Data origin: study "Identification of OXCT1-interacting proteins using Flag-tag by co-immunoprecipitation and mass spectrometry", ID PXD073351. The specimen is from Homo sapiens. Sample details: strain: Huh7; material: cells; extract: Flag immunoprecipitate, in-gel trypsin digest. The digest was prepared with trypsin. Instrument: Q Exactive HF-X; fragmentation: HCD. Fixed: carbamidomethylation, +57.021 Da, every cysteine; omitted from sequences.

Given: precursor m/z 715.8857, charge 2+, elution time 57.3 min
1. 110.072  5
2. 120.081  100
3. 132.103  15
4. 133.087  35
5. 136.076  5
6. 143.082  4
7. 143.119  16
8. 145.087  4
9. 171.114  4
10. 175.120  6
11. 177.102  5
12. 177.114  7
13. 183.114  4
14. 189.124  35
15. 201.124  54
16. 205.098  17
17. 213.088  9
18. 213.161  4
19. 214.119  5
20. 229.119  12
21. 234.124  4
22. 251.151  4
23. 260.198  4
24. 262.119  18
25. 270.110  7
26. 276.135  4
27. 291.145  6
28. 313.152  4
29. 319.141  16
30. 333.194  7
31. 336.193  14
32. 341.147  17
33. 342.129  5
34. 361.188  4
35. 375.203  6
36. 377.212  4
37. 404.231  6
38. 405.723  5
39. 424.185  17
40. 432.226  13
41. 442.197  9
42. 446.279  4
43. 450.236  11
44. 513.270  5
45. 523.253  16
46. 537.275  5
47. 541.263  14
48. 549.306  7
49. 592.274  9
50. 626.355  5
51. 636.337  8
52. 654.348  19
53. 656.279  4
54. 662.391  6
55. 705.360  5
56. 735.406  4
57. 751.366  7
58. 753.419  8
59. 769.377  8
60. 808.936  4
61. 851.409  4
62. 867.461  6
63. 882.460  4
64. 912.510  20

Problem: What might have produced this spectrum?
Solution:
- DIPDGATVLVGGFGL | firm

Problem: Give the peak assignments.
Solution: 120.081 is F immonium, 201.124 is a2+, 189.124 is y2+, 262.119 is internal-GGF, 341.147 is internal-PDGA, 319.141 is internal-GGFG, 132.103 is y1+, 541.263 is internal-PDGATV, 336.193 is y3+, 229.119 is b2+, 450.236 is y5+, 442.197 is internal-PDGAT, 769.377 is b8+, 549.306 is y6+, 270.110 is internal-PDG, 751.366 is b8-H2O+, 375.203 is y4-H2O+, 662.391 is y7+, 214.119 is internal-VGG, 171.114 is y2-H2O+, 882.460 is b9+, 361.188 is internal-VGGF

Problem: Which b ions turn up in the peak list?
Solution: b2, b8 and b9.